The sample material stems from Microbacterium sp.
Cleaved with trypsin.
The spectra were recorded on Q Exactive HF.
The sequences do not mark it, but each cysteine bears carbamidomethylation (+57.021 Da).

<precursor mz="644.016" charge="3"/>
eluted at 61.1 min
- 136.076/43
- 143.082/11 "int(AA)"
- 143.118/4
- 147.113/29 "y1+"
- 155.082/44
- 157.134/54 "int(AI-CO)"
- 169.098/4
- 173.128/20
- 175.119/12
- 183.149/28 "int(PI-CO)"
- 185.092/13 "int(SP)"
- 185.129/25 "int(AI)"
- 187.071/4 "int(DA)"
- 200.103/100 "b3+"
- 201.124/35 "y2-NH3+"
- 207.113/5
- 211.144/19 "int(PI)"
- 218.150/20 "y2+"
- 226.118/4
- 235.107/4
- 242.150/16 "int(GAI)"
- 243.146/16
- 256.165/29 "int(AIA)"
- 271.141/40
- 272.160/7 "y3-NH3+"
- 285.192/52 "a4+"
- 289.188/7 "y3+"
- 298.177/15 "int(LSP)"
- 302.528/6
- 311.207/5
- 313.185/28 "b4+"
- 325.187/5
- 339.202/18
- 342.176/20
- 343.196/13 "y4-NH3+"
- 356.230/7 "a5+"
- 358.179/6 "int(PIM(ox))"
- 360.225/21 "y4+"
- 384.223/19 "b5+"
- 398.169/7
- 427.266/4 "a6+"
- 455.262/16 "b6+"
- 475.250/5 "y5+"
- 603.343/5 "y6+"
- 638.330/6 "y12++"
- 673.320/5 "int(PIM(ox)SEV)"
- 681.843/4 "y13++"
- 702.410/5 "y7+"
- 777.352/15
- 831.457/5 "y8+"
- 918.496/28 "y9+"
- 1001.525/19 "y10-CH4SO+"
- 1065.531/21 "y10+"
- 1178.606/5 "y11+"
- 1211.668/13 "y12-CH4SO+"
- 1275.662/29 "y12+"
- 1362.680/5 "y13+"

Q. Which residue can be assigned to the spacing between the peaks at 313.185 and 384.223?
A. A difference of 71.038 is observed; it matches alanine (A), residue mass 71.037.

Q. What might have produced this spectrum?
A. AGAIAALSPIM(ox)SEVKDAAAK
Assignment confidence: 99%

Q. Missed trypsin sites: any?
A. 1, C-terminal to K15.

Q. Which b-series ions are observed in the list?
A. b3, b4, b5 and b6.

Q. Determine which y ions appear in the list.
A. y1, y2, y3, y4, y5, y6, y7, y8, y9, y10, y11, y12 and y13.